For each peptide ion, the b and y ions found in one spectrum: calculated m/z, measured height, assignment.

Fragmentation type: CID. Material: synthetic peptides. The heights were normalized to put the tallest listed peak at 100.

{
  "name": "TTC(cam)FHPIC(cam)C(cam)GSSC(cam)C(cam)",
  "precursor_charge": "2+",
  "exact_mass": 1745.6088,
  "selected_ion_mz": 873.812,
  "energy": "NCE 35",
  "productMz": [339.079, 363.133, 426.111, 429.202, 509.218, 510.202, 513.143, 570.165, 589.233, 619.214, 647.261, 661.260, 704.776, 730.195, 744.313, 772.764, 784.791, 823.288, 857.397, 890.226, 1003.310, 1017.428, 1100.363, 1177.459, 1234.480, 1237.422, 1321.512, 1384.490, 1408.544, 1544.521, 1568.575],
  "rel": [27.1, 1.1, 18.8, 0.2, 0.2, 2.9, 8.3, 13.1, 0.8, 8.3, 43.7, 6.7, 11.2, 48.6, 6.8, 44.4, 61.6, 7.6, 100.0, 62.8, 3.0, 40.4, 57.8, 31.4, 20.5, 17.8, 47.5, 6.3, 42.0, 4.4, 19.8],
  "assignment": ["y2", "b3", "y3", "b7^2", "b8^2", "b4", "y4", "y5", "b9^2", "y10^2", "b5", "b11^2", "b12^2", "y6", "b6", "y12^2", "b13^2", "y13^2", "b7", "y7", "y8", "b8", "y9", "b9", "b10", "y10", "b11", "y11", "b12", "y12", "b13"]
}

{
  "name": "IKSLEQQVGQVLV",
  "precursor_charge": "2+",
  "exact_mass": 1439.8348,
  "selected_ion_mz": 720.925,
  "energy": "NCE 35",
  "productMz": [231.170, 242.186, 329.218, 330.239, 350.205, 414.235, 442.302, 458.297, 492.280, 515.319, 556.309, 571.345, 614.387, 662.385, 664.383, 699.404, 742.446, 827.462, 870.504, 926.531, 983.552, 999.547, 1111.611, 1112.631, 1199.663, 1210.679, 1323.763, 1327.758],
  "rel": [8.9, 3.9, 2.1, 7.7, 0.1, 0.7, 3.4, 20.8, 1.1, 10.4, 18.0, 23.6, 12.5, 100.0, 2.4, 16.7, 11.1, 24.1, 20.7, 75.6, 10.7, 6.5, 34.2, 16.8, 11.5, 55.5, 0.9, 0.2],
  "assignment": ["y2", "b2", "b3", "y3", "b6^2", "b7^2", "b4", "y4", "b9^2", "y5", "b10^2", "b5", "y6", "b12^2", "y12^2", "b6", "y7", "b7", "y8", "b8", "b9", "y9", "b10", "y10", "y11", "b11", "b12", "y12"]
}

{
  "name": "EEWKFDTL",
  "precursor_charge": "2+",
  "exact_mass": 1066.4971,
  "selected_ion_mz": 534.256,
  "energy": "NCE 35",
  "productMz": [233.150, 259.092, 287.137, 312.174, 348.177, 360.671, 405.213, 418.185, 468.709, 469.735, 495.245, 573.267, 623.340, 720.335, 809.419, 835.362, 936.410, 938.462],
  "rel": [49.6, 10.7, 0.2, 1.5, 9.6, 0.1, 44.8, 0.5, 10.3, 6.9, 88.8, 2.1, 100.0, 1.5, 55.4, 5.4, 9.9, 1.0],
  "assignment": ["y2", "b2", "b4^2", "y5^2", "y3", "b5^2", "y6^2", "b6^2", "b7^2", "y7^2", "y4", "b4", "y5", "b5", "y6", "b6", "b7", "y7"]
}

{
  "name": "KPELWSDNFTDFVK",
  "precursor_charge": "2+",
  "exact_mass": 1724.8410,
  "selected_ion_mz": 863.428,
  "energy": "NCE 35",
  "productMz": [246.181, 355.198, 393.250, 468.282, 508.277, 559.269, 609.324, 629.791, 654.361, 667.307, 686.333, 740.841, 741.393, 750.854, 756.393, 790.375, 799.380, 856.420, 870.436, 970.463, 985.463, 1072.495, 1117.531, 1218.579, 1258.574, 1333.606, 1371.658, 1480.674, 1500.701, 1579.743, 1597.753],
  "rel": [1.9, 7.8, 28.9, 21.9, 13.2, 6.4, 33.9, 7.2, 38.5, 34.9, 6.9, 25.4, 26.7, 18.2, 21.2, 20.1, 76.6, 39.6, 32.1, 26.0, 31.8, 100.0, 19.6, 14.0, 83.5, 67.3, 52.6, 26.2, 49.2, 39.9, 30.6],
  "assignment": ["y2", "b3", "y3", "b4", "y4", "b9^2", "y5", "y10^2", "b5", "b11^2", "y11^2", "b12^2", "b6", "y12^2", "y6", "b13^2", "y13^2", "b7", "y7", "b8", "y8", "y9", "b9", "b10", "y10", "b11", "y11", "b12", "y12", "b13", "y13"]
}

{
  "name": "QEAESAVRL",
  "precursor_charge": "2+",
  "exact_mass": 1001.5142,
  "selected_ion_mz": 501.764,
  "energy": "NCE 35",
  "productMz": [258.108, 288.203, 329.146, 337.695, 373.214, 387.271, 436.217, 437.735, 458.188, 458.309, 545.220, 545.341, 616.257, 674.383, 715.326, 745.420, 871.427, 874.463],
  "rel": [14.7, 92.1, 9.0, 3.0, 11.6, 45.1, 29.2, 1.3, 43.0, 43.0, 100.0, 100.0, 1.4, 21.2, 2.9, 32.8, 2.2, 1.3],
  "assignment": ["b2", "y2", "b3", "y6^2", "y7^2", "y3", "b8^2", "y8^2", "b4", "y4", "b5", "y5", "b6", "y6", "b7", "y7", "b8", "y8"]
}

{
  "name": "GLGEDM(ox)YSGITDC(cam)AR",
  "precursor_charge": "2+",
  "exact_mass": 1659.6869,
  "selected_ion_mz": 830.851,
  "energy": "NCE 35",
  "productMz": [246.156, 357.177, 396.687, 406.187, 440.203, 472.204, 521.214, 595.252, 619.239, 622.261, 652.766, 717.287, 735.345, 745.798, 782.303, 792.367, 802.340, 869.335, 879.399, 926.356, 1039.440, 1042.462, 1140.488, 1189.498, 1255.515, 1304.525, 1415.545, 1433.567, 1486.583, 1490.589],
  "rel": [1.3, 2.9, 0.2, 22.2, 0.4, 5.2, 25.0, 1.7, 4.6, 100.0, 5.1, 1.9, 15.2, 34.3, 16.0, 64.6, 4.0, 13.0, 81.3, 4.1, 22.7, 45.4, 6.5, 23.7, 10.3, 19.9, 1.2, 0.9, 5.0, 2.9],
  "assignment": ["y2", "b4", "y7^2", "y3", "y8^2", "b5", "y4", "y10^2", "b6", "y5", "y11^2", "y12^2", "y6", "y13^2", "b7", "y7", "y14^2", "b8", "y8", "b9", "b10", "y9", "b11", "y10", "b12", "y11", "b13", "y12", "b14", "y13"]
}

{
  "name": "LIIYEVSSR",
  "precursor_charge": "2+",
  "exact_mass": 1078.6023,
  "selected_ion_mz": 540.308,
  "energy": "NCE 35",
  "productMz": [175.119, 227.175, 262.151, 289.151, 340.259, 349.183, 427.224, 448.251, 483.766, 503.323, 577.294, 632.365, 731.434, 740.357, 818.466, 853.441, 905.498, 966.525],
  "rel": [0.6, 31.8, 6.5, 0.1, 12.4, 12.9, 16.0, 12.2, 0.6, 7.0, 17.0, 7.8, 9.7, 45.8, 6.3, 100.0, 0.8, 1.2],
  "assignment": ["y1", "b2", "y2", "y5^2", "b3", "y3", "y7^2", "y4", "y8^2", "b4", "y5", "b5", "b6", "y6", "b7", "y7", "b8", "y8"]
}

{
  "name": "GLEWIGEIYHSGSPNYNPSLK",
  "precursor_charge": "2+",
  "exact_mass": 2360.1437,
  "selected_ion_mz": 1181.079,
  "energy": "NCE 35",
  "productMz": [347.229, 444.282, 486.235, 558.325, 582.288, 599.319, 643.314, 650.818, 656.340, 715.341, 721.388, 732.349, 785.383, 788.891, 820.889, 835.431, 853.413, 881.923, 898.467, 902.420, 932.484, 959.442, 1007.968, 1019.516, 1051.484, 1061.530, 1076.537, 1108.026, 1152.568, 1163.569, 1198.589, 1285.621, 1300.628, 1342.643, 1429.675, 1463.691, 1526.727, 1576.775, 1640.770, 1705.818, 1762.839, 1803.834, 1875.924, 1917.877],
  "rel": [0.6, 32.6, 8.9, 16.0, 1.8, 11.5, 0.4, 2.2, 3.1, 0.5, 7.4, 0.9, 13.9, 1.1, 0.6, 3.4, 6.6, 18.7, 18.0, 1.7, 68.1, 3.2, 0.8, 18.2, 5.1, 17.8, 47.9, 15.2, 3.1, 100.0, 40.3, 36.1, 80.1, 17.5, 50.2, 93.1, 1.2, 34.9, 9.3, 9.2, 56.6, 29.2, 7.8, 59.7],
  "assignment": ["y3", "y4", "b4", "y5", "y11^2", "b5", "b11^2", "y12^2", "b6", "b13^2", "y6", "y13^2", "b7", "y14^2", "b15^2", "y7", "y15^2", "y16^2", "b8", "b16^2", "y8", "b17^2", "b18^2", "y9", "b19^2", "b9", "y10", "b20^2", "y20^2", "y11", "b10", "b11", "y12", "b12", "b13", "y13", "b14", "y14", "b15", "y15", "y16", "b16", "y17", "b17"]
}

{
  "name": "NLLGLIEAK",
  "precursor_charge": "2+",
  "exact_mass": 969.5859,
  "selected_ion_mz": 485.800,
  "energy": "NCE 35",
  "productMz": [147.113, 218.150, 228.134, 287.184, 341.218, 347.193, 372.237, 398.240, 428.779, 460.277, 511.324, 573.361, 624.408, 630.382, 743.466, 753.451, 824.488, 856.550],
  "rel": [0.4, 2.4, 28.4, 0.1, 35.6, 5.0, 2.5, 4.0, 2.8, 9.2, 4.5, 4.7, 3.4, 69.8, 100.0, 2.7, 1.4, 0.5],
  "assignment": ["y1", "y2", "b2", "y5^2", "b3", "y3", "y7^2", "b4", "y8^2", "y4", "b5", "y5", "b6", "y6", "y7", "b7", "b8", "y8"]
}

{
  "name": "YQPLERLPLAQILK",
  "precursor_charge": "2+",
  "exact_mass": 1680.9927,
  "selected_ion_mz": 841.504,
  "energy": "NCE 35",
  "productMz": [260.197, 292.129, 373.281, 389.182, 448.302, 499.277, 501.340, 502.266, 526.353, 555.819, 572.377, 590.874, 591.338, 631.309, 647.416, 655.367, 685.461, 695.943, 711.909, 759.972, 768.451, 782.513, 787.410, 895.598, 900.494, 997.547, 1051.699, 1110.631, 1180.741, 1181.668, 1293.825, 1309.726, 1390.878, 1422.810, 1535.894],
  "rel": [4.1, 10.8, 9.5, 0.9, 1.0, 1.2, 10.7, 1.3, 1.0, 2.1, 11.6, 2.3, 2.6, 3.4, 1.8, 14.4, 3.7, 100.0, 17.7, 9.1, 6.5, 14.9, 16.8, 5.0, 17.8, 3.8, 8.3, 11.7, 1.4, 15.4, 3.1, 17.5, 33.3, 22.2, 8.0],
  "assignment": ["y2", "b2", "y3", "b3", "y8^2", "b8^2", "y4", "b4", "y9^2", "b9^2", "y5", "y10^2", "b10^2", "b5", "y11^2", "b11^2", "y6", "y12^2", "b12^2", "y13^2", "b13^2", "y7", "b6", "y8", "b7", "b8", "y9", "b9", "y10", "b10", "y11", "b11", "y12", "b12", "b13"]
}

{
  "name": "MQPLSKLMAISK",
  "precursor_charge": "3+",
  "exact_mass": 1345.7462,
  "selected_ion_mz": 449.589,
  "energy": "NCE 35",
  "productMz": [147.113, 174.118, 209.637, 234.145, 260.106, 275.157, 331.699, 343.189, 347.229, 357.159, 395.746, 399.731, 418.266, 439.262, 465.251, 470.243, 495.804, 544.331, 549.307, 557.275, 557.312, 600.828, 608.360, 662.391, 685.370, 790.486, 798.454, 877.518, 929.495, 990.602, 1000.532, 1087.654],
  "rel": [0.2, 0.1, 0.1, 0.4, 11.6, 0.1, 0.9, 0.3, 0.6, 0.2, 0.3, 0.9, 1.2, 0.6, 0.1, 0.3, 0.4, 100.0, 3.2, 0.4, 0.4, 2.5, 3.1, 0.7, 0.3, 0.1, 0.1, 0.6, 0.1, 0.1, 0.1, 0.1],
  "assignment": ["y1", "y3^2", "y4^2", "y2", "b2", "y5^2", "y6^2", "b6^2", "y3", "b3", "y7^2", "b7^2", "y4", "y8^2", "b8^2", "b4", "y9^2", "y10^2", "y5", "b5", "b10^2", "b11^2", "y11^2", "y6", "b6", "y7", "b7", "y8", "b8", "y9", "b9", "y10"]
}

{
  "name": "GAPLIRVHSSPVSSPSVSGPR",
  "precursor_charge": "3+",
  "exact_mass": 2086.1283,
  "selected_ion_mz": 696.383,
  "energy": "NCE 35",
  "productMz": [226.119, 258.150, 272.172, 329.193, 339.203, 350.193, 354.232, 393.709, 416.225, 422.761, 437.225, 452.287, 466.277, 486.759, 509.793, 515.294, 535.285, 558.320, 578.801, 602.326, 607.854, 608.388, 622.318, 651.370, 690.847, 699.378, 707.456, 740.381, 743.412, 786.410, 818.432, 836.462, 844.515, 873.442, 874.974, 908.489, 931.516, 931.547, 957.016, 972.511, 980.042, 1018.579, 1069.564, 1156.596, 1214.700, 1243.628, 1388.765],
  "rel": [3.6, 0.1, 1.4, 5.7, 3.8, 4.2, 0.9, 4.2, 7.6, 31.1, 14.1, 6.7, 18.0, 2.6, 49.5, 5.0, 100.0, 7.4, 17.2, 10.0, 83.2, 83.2, 10.2, 23.8, 32.2, 8.3, 10.3, 2.5, 0.5, 39.6, 18.9, 4.6, 19.7, 96.4, 58.1, 1.9, 19.1, 19.1, 1.2, 13.5, 16.2, 38.6, 56.2, 12.9, 0.5, 12.9, 2.5],
  "assignment": ["b3", "y5^2", "y2", "y3", "b4", "y7^2", "b7^2", "y8^2", "y4", "b8^2", "y9^2", "b5", "b9^2", "y10^2", "b10^2", "y5", "y11^2", "b11^2", "y12^2", "y6", "b12^2", "b6", "y13^2", "b13^2", "y14^2", "y7", "b7", "y15^2", "b15^2", "y8", "y16^2", "b17^2", "b8", "y9", "y17^2", "b19^2", "y18^2", "b9", "b20^2", "y10", "y19^2", "b10", "y11", "y12", "b12", "y13", "b14"]
}

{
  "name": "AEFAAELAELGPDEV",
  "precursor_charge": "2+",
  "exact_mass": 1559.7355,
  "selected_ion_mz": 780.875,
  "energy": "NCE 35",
  "productMz": [247.129, 348.155, 362.156, 419.193, 459.209, 490.230, 516.230, 619.272, 629.314, 732.356, 758.357, 803.393, 829.394, 932.436, 942.478, 1045.520, 1071.520, 1102.542, 1142.558, 1213.595, 1314.621, 1360.663, 1443.664],
  "rel": [0.2, 4.1, 0.5, 5.9, 11.1, 7.6, 78.4, 41.3, 44.6, 77.0, 73.1, 44.1, 73.6, 43.3, 54.9, 100.0, 15.0, 14.4, 9.3, 5.0, 2.1, 0.2, 1.9],
  "assignment": ["y2", "b3", "y3", "b4", "y4", "b5", "y5", "b6", "y6", "b7", "y7", "b8", "y8", "b9", "y9", "b10", "y10", "b11", "y11", "y12", "b13", "y13", "b14"]
}